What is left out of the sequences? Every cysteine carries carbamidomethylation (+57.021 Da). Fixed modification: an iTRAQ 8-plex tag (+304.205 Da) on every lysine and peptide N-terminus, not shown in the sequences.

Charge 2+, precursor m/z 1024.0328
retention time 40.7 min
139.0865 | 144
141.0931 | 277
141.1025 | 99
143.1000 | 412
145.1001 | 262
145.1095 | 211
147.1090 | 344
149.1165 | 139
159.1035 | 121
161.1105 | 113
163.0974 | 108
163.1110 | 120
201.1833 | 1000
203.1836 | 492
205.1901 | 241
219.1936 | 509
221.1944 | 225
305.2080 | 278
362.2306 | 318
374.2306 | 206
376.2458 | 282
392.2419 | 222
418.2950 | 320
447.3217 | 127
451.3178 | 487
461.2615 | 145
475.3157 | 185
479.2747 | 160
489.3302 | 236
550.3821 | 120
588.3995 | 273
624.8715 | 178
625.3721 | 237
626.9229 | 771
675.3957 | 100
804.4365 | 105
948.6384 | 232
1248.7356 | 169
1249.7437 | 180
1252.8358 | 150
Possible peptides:
* SSPVEFECINEK, high
Explained intensity: 12%; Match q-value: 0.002; Source protein: Copine-3 (CPNE3, O75131); Protein positions: 242-253; Organism: Homo sapiens; Order not shown by the fragments: P3-V4, F6-E11
Fragment annotation:
| m/z | ion |
|---|---|
| 392.2419 | b1 |
| 451.3178 | y1 |
| 461.2615 | b2-H2O |
| 479.2747 | b2 |
| 675.3957 | b4 |
| 804.4365 | b5 |

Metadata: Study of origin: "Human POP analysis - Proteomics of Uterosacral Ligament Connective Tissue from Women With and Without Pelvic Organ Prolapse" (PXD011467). The sample originates from Homo sapiens. The sample: material: uterosacral ligament connective tissue. Protease used: trypsin. Which instrument? Q Exactive.